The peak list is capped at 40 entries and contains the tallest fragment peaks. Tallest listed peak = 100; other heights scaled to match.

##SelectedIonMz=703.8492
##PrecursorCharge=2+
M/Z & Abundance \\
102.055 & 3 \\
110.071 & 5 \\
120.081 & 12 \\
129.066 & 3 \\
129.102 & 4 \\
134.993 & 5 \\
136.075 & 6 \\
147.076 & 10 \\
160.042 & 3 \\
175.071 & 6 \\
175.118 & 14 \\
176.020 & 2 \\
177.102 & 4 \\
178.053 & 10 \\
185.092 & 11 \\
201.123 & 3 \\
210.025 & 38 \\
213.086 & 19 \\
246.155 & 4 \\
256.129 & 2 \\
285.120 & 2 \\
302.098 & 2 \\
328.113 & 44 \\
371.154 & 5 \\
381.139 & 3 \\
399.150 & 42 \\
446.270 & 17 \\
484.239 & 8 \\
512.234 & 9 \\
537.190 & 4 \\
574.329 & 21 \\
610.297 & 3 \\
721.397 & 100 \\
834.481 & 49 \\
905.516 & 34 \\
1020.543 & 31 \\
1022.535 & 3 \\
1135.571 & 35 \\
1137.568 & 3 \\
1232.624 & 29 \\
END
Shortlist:
#1 SSPDDAIFQSLAR (99%)
Molecular formula: C60H95N17O22
Calculated mass: 1405.6838 Da
Bond coverage: 10 of 12
From protein: Carboxypeptidase E (CPE, P16870)
Protein's organism: Homo sapiens
Measured neutral mass: 1405.684 Da
Termini: one end was not made by the enzyme
Fragment ions: 175.118 (y1+) | 246.155 (y2+) | 446.270 (y4+) | 574.329 (y5+) | 721.397 (y6+) | 834.481 (y7+) | 905.516 (y8+) | 1020.543 (y9+) | 1135.571 (y10+) | 1232.624 (y11+) | 175.071 (b2+) | 147.076 (a2+) | 185.092 (SP internal) | 201.123 (SL internal) | 213.086 (PD internal) | 302.098 (DDA internal) | 328.113 (PDD internal) | 399.150 (PDDA internal) | 512.234 (PDDAI internal) | 120.081 (Imm-F)

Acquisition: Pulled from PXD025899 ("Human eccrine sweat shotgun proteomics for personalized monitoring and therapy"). Origin (species): Homo sapiens. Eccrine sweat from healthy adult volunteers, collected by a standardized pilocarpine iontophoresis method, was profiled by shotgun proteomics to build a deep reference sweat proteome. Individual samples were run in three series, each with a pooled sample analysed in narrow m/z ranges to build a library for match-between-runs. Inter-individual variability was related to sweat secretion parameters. Experimental condition: material: eccrine sweat; clinical group: healthy. Cleavage enzyme: trypsin. MS/MS acquired on Q Exactive Plus. Multiply charged fragments may be listed at their singly charged m/z, since the data were charge-deconvoluted.